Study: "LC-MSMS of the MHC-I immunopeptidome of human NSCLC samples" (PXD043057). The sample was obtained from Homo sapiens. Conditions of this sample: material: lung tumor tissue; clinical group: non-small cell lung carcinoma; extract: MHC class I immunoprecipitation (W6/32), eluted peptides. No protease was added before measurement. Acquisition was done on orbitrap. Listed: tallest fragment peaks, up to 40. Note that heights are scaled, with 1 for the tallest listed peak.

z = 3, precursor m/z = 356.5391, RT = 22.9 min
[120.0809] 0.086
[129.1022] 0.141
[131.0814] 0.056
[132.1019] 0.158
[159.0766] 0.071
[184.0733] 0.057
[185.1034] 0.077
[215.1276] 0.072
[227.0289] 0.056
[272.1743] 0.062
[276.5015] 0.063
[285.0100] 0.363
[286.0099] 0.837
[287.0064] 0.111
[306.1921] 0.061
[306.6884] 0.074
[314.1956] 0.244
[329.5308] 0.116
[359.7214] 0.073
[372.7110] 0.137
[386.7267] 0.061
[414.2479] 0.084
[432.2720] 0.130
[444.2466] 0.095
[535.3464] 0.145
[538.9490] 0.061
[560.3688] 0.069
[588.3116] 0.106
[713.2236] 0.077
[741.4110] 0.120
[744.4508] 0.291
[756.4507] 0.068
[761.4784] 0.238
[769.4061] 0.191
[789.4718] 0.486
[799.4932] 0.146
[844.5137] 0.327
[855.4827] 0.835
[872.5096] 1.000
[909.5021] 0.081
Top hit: KRFKSAAM(ox)L
Confidence: very likely, 90%
Modified residues: oxidation on M8 | Elemental formula: C47H82N14O12S | Monoisotopic mass: 1066.5957 Da | Mass error: -0.2 ppm | Protein match: Sterol O-acyltransferase 1 (SOAT1, P35610) | Protein positions: 442-450 | Taxon: Homo sapiens
Peak assignments: 120.08 immonium F, 132.10 y1, 272.17 b4-NH3^2, 359.72 b6^2, 386.73 b7-NH3^2, 432.27 b3, 444.25 y5-CH4SO, 560.37 b4, 761.48 a7, 789.47 b7, 872.51 b8-CH4SO